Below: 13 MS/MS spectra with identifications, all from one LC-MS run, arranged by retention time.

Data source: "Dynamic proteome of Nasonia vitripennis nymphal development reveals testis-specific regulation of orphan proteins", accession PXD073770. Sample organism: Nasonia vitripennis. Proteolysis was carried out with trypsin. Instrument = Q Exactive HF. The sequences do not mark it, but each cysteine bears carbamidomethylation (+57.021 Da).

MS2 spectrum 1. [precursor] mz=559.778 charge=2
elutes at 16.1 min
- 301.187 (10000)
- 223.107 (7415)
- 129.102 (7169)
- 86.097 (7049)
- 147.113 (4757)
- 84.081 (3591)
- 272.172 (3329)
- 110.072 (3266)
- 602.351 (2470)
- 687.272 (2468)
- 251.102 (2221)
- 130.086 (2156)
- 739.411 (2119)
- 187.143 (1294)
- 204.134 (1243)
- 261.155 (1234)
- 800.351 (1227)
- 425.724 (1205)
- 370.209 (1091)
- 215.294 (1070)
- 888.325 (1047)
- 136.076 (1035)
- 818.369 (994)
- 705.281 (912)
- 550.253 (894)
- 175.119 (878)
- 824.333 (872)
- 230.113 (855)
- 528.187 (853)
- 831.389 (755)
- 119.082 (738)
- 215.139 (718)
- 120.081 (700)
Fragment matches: 147.113 [y1 +K]; 204.134 [y2 +G]; 301.187 [y3 +P]; 602.351 [y6 +STL]; 739.411 [y7 +H]; 370.209 [y7++]; 251.102 [b2 +SY]; 705.281 [b6]; 818.369 [b7 +L]; 129.102 [y1-H2O]; 130.086 [y1-NH3]; 425.724 [y8-H2O++]; 687.272 [b6-H2O]; 800.351 [b7-H2O]; 223.107 [a2]; 187.143 [int TL-CO]; 215.139 [int TL]; 84.081 [immonium K-NH3]; 86.097 [immonium L/I]; 110.072 [immonium H]; 136.076 [immonium Y]
Shortlist: {"SYEHSTLPGK": "very high"}
Source protein: Elongation factor 1-beta (A0A7M7G5E6); Observed mass: 1117.541 Da

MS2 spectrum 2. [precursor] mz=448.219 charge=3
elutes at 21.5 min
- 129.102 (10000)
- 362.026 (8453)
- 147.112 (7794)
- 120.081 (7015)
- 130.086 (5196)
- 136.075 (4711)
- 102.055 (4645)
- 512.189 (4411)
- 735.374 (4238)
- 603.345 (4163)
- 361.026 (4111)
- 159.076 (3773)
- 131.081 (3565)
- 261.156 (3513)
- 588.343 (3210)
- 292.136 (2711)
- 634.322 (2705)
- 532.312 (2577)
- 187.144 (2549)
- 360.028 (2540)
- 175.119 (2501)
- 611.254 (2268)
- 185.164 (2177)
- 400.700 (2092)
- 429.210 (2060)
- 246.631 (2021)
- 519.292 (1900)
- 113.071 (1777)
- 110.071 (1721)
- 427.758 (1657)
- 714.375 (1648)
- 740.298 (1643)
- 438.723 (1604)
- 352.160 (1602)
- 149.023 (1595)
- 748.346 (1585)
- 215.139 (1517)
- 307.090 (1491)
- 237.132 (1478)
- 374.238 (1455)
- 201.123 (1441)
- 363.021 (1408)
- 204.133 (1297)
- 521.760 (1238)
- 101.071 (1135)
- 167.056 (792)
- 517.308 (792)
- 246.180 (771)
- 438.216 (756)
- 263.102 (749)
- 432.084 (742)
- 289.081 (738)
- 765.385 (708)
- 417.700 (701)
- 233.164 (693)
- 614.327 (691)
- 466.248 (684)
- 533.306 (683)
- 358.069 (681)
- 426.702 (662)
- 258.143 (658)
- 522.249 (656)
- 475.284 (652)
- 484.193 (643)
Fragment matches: 147.112 [y1 +K]; 204.133 [y2 +G]; 261.156 [y3 +G]; 131.081 [y3++]; 374.238 [y4 +L]; 475.284 [y5 +T]; 532.312 [y6 +G]; 603.345 [y7 +A]; 237.132 [b2 +VH]; 352.160 [b3 +D]; 512.189 [b4 +C]; 611.254 [b5 +V]; 740.298 [b6 +E]; 129.102 [y1-H2O]; 130.086 [y1-NH3]; 258.143 [y6-NH3++]; 714.375 [y8-H2O]; 484.193 [a4]; 102.055 [immonium E]; 110.071 [immonium H]
Shortlist: {"VHDCVEAGTLGGK": "very high"}
Source protein: Uncharacterized protein (A0A7M7LJE6); Observed mass: 1341.635 Da

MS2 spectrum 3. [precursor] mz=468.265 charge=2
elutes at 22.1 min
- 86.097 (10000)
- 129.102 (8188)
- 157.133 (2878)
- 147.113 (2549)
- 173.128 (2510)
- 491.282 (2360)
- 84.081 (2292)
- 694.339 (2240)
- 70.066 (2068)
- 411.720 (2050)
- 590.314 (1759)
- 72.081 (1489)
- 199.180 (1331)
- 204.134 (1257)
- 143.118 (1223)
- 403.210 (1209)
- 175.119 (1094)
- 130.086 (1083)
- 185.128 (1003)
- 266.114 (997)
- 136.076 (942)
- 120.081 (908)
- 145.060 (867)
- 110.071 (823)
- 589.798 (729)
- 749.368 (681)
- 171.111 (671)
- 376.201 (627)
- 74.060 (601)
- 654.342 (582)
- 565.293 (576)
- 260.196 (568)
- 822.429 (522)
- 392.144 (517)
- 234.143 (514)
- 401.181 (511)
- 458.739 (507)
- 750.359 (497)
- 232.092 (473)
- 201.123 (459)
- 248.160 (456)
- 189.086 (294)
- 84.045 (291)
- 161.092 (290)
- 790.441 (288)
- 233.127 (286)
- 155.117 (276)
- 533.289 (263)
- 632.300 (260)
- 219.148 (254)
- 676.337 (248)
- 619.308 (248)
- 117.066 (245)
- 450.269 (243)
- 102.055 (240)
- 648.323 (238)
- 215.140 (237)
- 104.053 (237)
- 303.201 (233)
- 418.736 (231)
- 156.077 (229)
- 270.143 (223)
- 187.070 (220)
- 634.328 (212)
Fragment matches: 147.113 [y1 +K]; 204.134 [y2 +G]; 303.201 [y3 +V]; 450.269 [y4 +F]; 565.293 [y5 +D]; 694.339 [y6 +E]; 822.429 [y7 +K]; 411.720 [y7++]; 129.102 [y1-H2O]; 130.086 [y1-NH3]; 403.210 [y7-NH3++]; 392.144 [int EDF]; 72.081 [immonium V]; 84.045 [immonium E-H2O]; 84.081 [immonium K-NH3]; 86.097 [immonium L/I]; 102.055 [immonium E]; 120.081 [immonium F]
Shortlist: {"IKEDFVGK": "very high"}
Observed mass: 934.515 Da

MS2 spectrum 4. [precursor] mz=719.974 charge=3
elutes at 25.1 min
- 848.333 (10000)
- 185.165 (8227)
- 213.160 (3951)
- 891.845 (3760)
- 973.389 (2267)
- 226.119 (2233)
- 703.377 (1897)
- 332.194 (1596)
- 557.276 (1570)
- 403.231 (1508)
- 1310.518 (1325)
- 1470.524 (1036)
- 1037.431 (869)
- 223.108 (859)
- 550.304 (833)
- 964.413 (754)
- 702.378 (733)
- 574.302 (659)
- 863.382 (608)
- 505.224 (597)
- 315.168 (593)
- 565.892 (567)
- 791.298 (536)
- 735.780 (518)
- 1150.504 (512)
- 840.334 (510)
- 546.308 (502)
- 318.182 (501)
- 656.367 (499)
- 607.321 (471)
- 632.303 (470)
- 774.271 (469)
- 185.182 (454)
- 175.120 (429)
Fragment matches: 505.224 [y4]; 1037.431 [y8]; 1310.518 [y11 +SAD]; 1470.524 [y12 +C]; 735.780 [y12++]; 848.333 [y14++ +PQ]; 891.845 [y15++ +S]; 973.389 [y16++ +Y]; 213.160 [b2 +IV]; 791.298 [y13-NH3++]; 185.165 [a2]; 226.119 [int PQ]
Shortlist: {"IVYSPQCSADDECKDNEK": "high"}
Source protein: Dumpy (A0A7M7QVF9); Observed mass: 2156.900 Da

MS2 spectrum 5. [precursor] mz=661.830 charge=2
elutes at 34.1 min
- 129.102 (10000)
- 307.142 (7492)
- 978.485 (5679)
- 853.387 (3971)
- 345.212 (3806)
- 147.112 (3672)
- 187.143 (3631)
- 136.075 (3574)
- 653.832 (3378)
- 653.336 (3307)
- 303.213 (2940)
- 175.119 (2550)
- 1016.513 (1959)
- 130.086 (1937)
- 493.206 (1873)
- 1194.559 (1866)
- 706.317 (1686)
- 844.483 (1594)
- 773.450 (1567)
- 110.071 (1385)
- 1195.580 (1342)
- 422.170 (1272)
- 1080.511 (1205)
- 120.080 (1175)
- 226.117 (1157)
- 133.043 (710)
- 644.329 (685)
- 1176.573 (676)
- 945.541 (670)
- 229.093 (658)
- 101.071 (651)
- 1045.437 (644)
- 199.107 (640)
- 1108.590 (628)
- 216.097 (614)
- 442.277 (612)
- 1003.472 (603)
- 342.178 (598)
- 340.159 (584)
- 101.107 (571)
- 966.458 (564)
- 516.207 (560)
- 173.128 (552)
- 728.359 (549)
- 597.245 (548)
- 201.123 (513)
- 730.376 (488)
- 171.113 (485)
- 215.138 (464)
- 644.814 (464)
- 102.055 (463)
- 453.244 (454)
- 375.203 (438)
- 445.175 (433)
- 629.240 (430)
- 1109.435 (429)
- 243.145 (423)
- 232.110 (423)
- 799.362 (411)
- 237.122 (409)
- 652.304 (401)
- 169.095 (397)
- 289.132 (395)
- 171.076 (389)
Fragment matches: 147.112 [y1 +K]; 307.142 [y2 +C]; 422.170 [y3 +D]; 493.206 [y4 +A]; 706.317 [y6 +NV]; 853.387 [y7 +F]; 1080.511 [y9 +NI]; 1194.559 [y10 +N]; 243.145 [b2 +KN]; 1016.513 [b9]; 129.102 [y1-H2O]; 130.086 [y1-NH3]; 289.132 [y2-H2O]; 226.117 [b2-NH3]; 340.159 [b3-NH3]; 453.244 [b4-NH3]; 101.107 [a1]; 342.178 [int NNI]; 375.203 [int NIF]; 120.080 [immonium F]; 133.043 [immonium C(cam)]
Shortlist: {"KNNIFNVADCK": "very high"}
Source protein: Eukaryotic translation initiation factor 3 subunit B (A0A7M7GFP2); Observed mass: 1321.645 Da

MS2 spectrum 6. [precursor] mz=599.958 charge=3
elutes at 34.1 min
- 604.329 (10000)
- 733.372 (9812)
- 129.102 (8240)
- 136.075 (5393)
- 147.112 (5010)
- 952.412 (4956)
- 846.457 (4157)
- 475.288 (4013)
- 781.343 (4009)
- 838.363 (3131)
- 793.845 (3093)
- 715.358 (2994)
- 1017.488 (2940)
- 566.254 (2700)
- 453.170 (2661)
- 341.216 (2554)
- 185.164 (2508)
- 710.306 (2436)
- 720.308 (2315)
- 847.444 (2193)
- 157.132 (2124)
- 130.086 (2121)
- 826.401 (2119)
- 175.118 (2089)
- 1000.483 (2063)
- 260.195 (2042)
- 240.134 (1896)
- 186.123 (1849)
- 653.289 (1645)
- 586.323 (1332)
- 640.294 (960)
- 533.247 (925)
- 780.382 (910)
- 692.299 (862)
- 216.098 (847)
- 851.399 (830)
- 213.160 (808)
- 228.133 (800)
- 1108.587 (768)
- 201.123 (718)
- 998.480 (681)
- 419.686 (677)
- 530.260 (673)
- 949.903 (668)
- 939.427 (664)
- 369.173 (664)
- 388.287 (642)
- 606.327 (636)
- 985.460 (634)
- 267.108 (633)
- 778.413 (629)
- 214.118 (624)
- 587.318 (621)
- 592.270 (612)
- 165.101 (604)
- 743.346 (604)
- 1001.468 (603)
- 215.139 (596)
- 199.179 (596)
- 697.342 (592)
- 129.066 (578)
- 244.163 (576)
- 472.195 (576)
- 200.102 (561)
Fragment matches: 147.112 [y1 +K]; 260.195 [y2 +L]; 475.288 [y5 +GGT]; 604.329 [y6 +E]; 733.372 [y7 +E]; 846.457 [y8 +L]; 453.170 [b4]; 566.254 [b5 +I]; 653.289 [b6 +S]; 710.306 [b7 +G]; 781.343 [b8 +A]; 838.363 [b9 +G]; 419.686 [b9++]; 952.412 [b10 +N]; 533.247 [b11++ +L]; 129.102 [y1-H2O]; 130.086 [y1-NH3]; 201.123 [y4-NH3++]; 586.323 [y6-H2O]; 715.358 [y7-H2O]; 1000.483 [y10-NH3]; 692.299 [b7-H2O]; 129.066 [int GA]; 215.139 [int TL]; 216.098 [int SGA]; 228.133 [int NL]; 267.108 [int EH]
Shortlist: {"GEHEISGAGNLEEGGTLK": "very high"}
Observed mass: 1796.852 Da

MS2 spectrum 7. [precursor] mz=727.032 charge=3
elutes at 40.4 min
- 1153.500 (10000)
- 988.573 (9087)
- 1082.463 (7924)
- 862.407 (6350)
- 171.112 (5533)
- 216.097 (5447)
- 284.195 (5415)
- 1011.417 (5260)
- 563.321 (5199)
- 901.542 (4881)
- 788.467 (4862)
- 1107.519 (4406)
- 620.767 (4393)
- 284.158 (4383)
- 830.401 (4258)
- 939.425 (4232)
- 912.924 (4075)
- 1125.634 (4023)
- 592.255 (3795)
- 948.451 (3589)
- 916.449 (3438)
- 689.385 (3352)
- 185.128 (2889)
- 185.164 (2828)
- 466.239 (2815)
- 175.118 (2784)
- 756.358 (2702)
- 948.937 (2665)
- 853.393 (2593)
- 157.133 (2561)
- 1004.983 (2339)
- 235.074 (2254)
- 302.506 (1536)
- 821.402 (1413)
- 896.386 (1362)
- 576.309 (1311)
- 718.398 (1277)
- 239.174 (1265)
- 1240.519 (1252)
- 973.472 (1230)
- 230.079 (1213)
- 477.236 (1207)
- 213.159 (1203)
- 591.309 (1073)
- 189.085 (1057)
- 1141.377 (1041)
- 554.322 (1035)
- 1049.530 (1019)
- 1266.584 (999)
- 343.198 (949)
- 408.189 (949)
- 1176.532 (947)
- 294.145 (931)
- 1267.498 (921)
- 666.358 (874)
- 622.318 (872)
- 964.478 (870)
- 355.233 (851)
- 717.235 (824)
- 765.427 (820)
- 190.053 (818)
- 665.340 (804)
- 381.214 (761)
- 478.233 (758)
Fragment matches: 294.145 [y2 +M[Oxidation]K]; 408.189 [y3 +N]; 622.318 [y5 +TL]; 1049.530 [y9]; 756.358 [y13++]; 862.407 [y15++ +PD]; 912.924 [y16++ +T]; 948.451 [y17++ +A]; 1004.983 [y18++ +L]; 171.112 [b2 +GI]; 284.195 [b3 +L]; 355.233 [b4 +A]; 830.401 [y15-CH4SO++]; 853.393 [y15-H2O++]; 916.449 [y17-CH4SO++]; 939.425 [y17-H2O++]; 821.402 [b16-NH3++]; 343.198 [int LQT]
Shortlist: {"GILATPDHSHTGELQTLNM[Oxidation]K": "high"}
Source protein: Isocitrate dehydrogenase [NAD] subunit, mitochondrial (A0A7M7QYD1); Observed mass: 2178.074 Da
Another precursor seems to contribute: TSIAADEEEGAFSK (2+, m/z 727.84): 189.085 [b2]; 381.214 [y3]; 1011.417 [y9]; 1082.463 [y10]; 1153.500 [y11]; 1266.584 [y12]

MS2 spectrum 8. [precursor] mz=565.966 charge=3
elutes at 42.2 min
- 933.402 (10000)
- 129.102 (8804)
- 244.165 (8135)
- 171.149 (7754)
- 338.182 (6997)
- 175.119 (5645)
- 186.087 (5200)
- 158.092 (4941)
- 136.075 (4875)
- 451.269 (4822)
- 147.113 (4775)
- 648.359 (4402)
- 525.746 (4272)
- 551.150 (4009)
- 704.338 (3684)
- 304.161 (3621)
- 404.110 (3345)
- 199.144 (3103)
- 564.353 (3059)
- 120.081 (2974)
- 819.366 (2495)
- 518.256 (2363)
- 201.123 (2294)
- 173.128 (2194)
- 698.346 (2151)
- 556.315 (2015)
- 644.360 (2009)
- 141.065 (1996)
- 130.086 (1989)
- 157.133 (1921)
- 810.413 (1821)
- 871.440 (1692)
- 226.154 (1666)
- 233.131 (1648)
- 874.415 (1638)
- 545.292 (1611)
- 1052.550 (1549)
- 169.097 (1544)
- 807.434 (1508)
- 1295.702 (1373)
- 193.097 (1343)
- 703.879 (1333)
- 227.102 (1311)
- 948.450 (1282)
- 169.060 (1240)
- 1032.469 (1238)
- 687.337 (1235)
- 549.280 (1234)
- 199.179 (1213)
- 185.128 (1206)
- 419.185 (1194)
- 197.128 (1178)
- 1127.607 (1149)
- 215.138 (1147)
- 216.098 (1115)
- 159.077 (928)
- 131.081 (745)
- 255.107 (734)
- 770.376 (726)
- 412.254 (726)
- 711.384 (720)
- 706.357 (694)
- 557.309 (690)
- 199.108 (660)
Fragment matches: 147.113 [y1 +K]; 244.165 [y2 +P]; 1127.607 [y10]; 1295.702 [y12 +PA]; 648.359 [y12++]; 186.087 [b2 +NA]; 129.102 [y1-H2O]; 130.086 [y1-NH3]; 226.154 [y2-H2O]; 703.879 [y13-NH3++]; 169.060 [b2-NH3]; 255.107 [b3-H2O]; 158.092 [a2]; 338.182 [int THV]; 120.081 [immonium F]
Shortlist: {"NASQPAFTTHVQGLPK": "high"}
Observed mass: 1694.876 Da
Another precursor seems to contribute: VVNDWVDER (2+, m/z 566.27): 175.119 [y1]; 199.144 [b2]; 304.161 [y2]; 419.185 [y3]; 518.256 [y4]; 704.338 [y5]; 819.366 [y6]; 933.402 [y7]; 1032.469 [y8]

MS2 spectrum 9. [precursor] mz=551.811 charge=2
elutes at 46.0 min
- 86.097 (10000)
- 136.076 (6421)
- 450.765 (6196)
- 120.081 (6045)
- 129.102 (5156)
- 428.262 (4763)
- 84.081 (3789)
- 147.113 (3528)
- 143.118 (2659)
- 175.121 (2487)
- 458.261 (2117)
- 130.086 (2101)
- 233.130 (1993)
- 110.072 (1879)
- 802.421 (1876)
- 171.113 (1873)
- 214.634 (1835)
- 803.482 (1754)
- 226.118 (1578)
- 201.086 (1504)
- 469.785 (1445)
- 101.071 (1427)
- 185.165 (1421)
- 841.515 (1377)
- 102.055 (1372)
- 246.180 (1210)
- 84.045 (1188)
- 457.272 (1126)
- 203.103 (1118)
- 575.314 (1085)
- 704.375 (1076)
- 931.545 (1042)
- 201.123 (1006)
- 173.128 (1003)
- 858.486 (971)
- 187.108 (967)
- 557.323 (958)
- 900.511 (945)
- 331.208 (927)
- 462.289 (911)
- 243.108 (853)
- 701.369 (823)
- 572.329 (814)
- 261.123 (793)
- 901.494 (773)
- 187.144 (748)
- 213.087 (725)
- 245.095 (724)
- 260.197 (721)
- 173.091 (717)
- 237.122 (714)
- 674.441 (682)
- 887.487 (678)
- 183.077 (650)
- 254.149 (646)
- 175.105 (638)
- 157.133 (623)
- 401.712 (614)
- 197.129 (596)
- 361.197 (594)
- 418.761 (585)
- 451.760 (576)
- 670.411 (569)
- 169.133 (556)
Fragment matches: 147.113 [y1 +K]; 246.180 [y2 +V]; 803.482 [y7]; 900.511 [y8 +P]; 450.765 [y8++]; 203.103 [b2 +TT]; 129.102 [y1-H2O]; 130.086 [y1-NH3]; 175.105 [a2]; 84.081 [immonium K-NH3]; 86.097 [immonium L/I]
Shortlist: {"TTPM[Oxidation]ISPLVK": "high"}
Source protein: Fatty acid synthase (A0A7M7H896); Observed mass: 1101.607 Da

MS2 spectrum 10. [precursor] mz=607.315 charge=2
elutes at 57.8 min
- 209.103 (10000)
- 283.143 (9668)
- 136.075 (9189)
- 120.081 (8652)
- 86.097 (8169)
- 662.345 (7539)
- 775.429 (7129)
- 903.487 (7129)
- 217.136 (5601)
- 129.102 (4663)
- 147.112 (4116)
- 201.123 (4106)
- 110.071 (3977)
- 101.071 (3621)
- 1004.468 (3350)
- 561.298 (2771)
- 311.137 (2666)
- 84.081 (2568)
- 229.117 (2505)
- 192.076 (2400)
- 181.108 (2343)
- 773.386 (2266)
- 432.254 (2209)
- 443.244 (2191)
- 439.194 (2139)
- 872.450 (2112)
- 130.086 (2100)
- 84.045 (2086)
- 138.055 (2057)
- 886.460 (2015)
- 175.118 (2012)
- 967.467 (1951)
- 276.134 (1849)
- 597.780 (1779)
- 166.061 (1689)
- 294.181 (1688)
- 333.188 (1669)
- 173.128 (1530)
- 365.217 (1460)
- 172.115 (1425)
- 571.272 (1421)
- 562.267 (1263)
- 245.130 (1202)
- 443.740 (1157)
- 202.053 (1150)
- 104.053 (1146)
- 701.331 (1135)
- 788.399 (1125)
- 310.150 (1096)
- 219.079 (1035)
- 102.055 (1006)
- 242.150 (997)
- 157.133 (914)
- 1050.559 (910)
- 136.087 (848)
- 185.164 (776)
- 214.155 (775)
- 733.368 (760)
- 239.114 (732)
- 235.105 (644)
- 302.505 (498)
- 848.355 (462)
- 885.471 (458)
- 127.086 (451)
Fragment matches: 175.118 [y1 +R]; 333.188 [y3 +AS]; 432.254 [y4 +V]; 561.298 [y5 +E]; 662.345 [y6 +T]; 775.429 [y7 +L]; 903.487 [y8 +Q]; 1050.559 [y9 +F]; 311.137 [b2 +YF]; 439.194 [b3 +Q]; 885.471 [y8-H2O]; 886.460 [y8-NH3]; 443.244 [y8-H2O++]; 443.740 [y8-NH3++]; 283.143 [a2]; 201.123 [int EV-CO]; 214.155 [int QL-CO]; 229.117 [int EV]; 242.150 [int QL]; 276.134 [int FQ]; 84.045 [immonium E-H2O]; 86.097 [immonium L/I]; 101.071 [immonium Q]; 102.055 [immonium E]; 120.081 [immonium F]; 136.075 [immonium Y]
Shortlist: {"YFQLTEVASR": "very high"}
Observed mass: 1212.615 Da

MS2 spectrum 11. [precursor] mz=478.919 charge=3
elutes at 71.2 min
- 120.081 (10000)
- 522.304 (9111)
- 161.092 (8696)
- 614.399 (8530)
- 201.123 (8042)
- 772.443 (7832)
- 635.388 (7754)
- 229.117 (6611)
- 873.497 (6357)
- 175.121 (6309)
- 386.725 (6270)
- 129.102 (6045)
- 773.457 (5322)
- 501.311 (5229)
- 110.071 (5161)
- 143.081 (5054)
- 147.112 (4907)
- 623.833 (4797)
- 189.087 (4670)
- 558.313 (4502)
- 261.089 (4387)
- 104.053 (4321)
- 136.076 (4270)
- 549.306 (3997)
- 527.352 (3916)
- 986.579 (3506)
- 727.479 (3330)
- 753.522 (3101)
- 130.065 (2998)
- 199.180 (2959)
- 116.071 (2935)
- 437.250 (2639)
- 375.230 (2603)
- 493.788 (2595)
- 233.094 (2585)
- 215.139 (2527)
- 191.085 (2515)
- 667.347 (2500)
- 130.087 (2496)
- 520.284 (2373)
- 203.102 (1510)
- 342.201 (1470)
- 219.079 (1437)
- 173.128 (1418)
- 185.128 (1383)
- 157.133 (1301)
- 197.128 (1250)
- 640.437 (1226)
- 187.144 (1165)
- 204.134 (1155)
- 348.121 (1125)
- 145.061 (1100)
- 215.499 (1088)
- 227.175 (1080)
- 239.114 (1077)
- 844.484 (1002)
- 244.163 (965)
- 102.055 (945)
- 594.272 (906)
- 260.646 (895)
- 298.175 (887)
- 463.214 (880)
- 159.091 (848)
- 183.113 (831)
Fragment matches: 175.121 [y1 +R]; 375.230 [y3 +SL]; 522.304 [y4 +F]; 635.388 [y5 +I]; 772.443 [y6 +H]; 386.725 [y6++]; 873.497 [y7 +T]; 437.250 [y7++]; 986.579 [y8 +L]; 493.788 [y8++]; 558.313 [y9++ +E]; 623.833 [y10++ +M]; 667.347 [y11++ +S]; 189.087 [b2 +TS]; 549.306 [y9-H2O++]; 161.092 [a2]; 173.128 [int SL-CO]; 183.113 [int SL-H2O]; 187.144 [int LT-CO]; 191.085 [int SM-CO]; 197.128 [int LT-H2O]; 201.123 [int SL]; 215.139 [int LT]; 219.079 [int SM]; 233.094 [int ME-CO]; 239.114 [int TH]; 261.089 [int ME]; 348.121 [int SME]; 102.055 [immonium E]; 104.053 [immonium M]; 110.071 [immonium H]; 120.081 [immonium F]
Shortlist: {"TSMELTHIFSLR": "very high"}
Source protein: Mitochondrial import receptor subunit TOM70 (100121167, A0A7M7G5D9); Observed mass: 1433.735 Da

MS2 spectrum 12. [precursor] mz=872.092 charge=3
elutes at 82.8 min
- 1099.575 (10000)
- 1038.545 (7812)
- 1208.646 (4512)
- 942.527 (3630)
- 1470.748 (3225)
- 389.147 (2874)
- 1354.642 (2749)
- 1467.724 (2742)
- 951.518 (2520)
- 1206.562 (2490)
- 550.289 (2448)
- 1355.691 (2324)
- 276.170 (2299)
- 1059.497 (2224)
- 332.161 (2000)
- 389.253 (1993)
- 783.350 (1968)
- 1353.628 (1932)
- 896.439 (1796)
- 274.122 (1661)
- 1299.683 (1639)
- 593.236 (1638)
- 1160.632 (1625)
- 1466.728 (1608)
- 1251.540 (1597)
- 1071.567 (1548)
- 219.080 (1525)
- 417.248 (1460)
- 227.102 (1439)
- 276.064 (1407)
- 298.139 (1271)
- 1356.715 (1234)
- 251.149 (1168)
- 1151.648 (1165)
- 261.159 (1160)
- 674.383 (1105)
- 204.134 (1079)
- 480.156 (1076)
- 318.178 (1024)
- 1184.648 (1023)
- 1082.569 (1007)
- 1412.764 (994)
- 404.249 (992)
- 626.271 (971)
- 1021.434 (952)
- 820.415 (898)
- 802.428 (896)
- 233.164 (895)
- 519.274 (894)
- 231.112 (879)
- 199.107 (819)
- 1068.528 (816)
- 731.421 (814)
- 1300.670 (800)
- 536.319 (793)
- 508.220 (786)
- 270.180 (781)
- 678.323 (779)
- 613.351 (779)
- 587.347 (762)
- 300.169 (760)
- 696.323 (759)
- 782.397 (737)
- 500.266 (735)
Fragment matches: 204.134 [y2 +GK]; 318.178 [y3 +N]; 417.248 [y4 +V]; 587.347 [y6 +GL]; 674.383 [y7 +S]; 802.428 [y8 +Q]; 1099.575 [y11 +PEA]; 550.289 [y11++]; 300.169 [b2 +IW]; 1021.434 [b9]; 1251.540 [b11-H2O]; 270.180 [int GLV]; 298.139 [int PEA]
Shortlist: {"IWGGNNDYTFTFVPEAQSGLVNGK": "high"}
Source protein: Motile sperm domain-containing protein 2 (A0A7M6UF45); Observed mass: 2613.254 Da
Another precursor seems to contribute: AM[Oxidation]IIDLEPTVIDEIR (2+, m/z 872.47): 219.080 [b2]; 332.161 [b3]; 942.527 [y8]; 1071.567 [y9]; 1184.648 [y10]; 1299.683 [y11]; 1412.764 [y12]

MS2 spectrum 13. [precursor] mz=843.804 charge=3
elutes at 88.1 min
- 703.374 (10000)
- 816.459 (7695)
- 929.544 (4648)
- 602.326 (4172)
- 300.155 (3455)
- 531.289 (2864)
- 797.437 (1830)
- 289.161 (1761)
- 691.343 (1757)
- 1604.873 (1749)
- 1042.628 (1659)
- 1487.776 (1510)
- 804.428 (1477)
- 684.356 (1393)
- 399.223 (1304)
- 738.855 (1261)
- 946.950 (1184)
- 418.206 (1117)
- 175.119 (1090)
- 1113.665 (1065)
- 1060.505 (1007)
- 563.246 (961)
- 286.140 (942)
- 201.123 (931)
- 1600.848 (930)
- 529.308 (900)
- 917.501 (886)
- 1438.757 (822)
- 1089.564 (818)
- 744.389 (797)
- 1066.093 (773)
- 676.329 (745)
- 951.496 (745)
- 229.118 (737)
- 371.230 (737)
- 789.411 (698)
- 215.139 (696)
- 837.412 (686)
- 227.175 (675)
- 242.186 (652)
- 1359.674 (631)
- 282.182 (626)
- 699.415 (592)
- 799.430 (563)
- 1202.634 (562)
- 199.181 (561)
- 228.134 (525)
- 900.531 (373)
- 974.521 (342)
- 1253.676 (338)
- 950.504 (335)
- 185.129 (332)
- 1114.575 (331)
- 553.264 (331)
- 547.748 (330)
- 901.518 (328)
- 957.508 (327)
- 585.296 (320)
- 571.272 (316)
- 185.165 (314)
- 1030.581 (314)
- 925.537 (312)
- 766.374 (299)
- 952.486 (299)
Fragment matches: 175.119 [y1 +R]; 289.161 [y2 +N]; 418.206 [y3 +E]; 531.289 [y4 +I]; 602.326 [y5 +A]; 703.374 [y6 +T]; 816.459 [y7 +I]; 929.544 [y8 +L]; 1042.628 [y9 +L]; 1113.665 [y10 +A]; 1604.873 [y15]; 1066.093 [y20++]; 300.155 [b3 +ADL]; 399.223 [b4 +V]; 571.272 [b6 +DG]; 684.356 [b7 +L]; 797.437 [b8 +L]; 925.537 [b9 +K]; 1253.676 [b13]; 1487.776 [b15 +YA]; 744.389 [b15++]; 1600.848 [b16 +L]; 585.296 [y5-NH3]; 799.430 [y7-NH3]; 553.264 [b6-H2O]; 371.230 [a4]; 185.129 [int AL]; 199.181 [int LL-CO]; 201.123 [int DL-CO]; 215.139 [int IT]; 227.175 [int LL]; 229.118 [int DL]; 242.186 [int LK]; 286.140 [int DGL]; 563.246 [int PGSSYA]
Shortlist: {"ADLVDGLLKPGSSYALLITAIENR": "very high"}
Source protein: CHK kinase-like domain-containing protein (100121934, A0A7M7G6M3); Observed mass: 2528.390 Da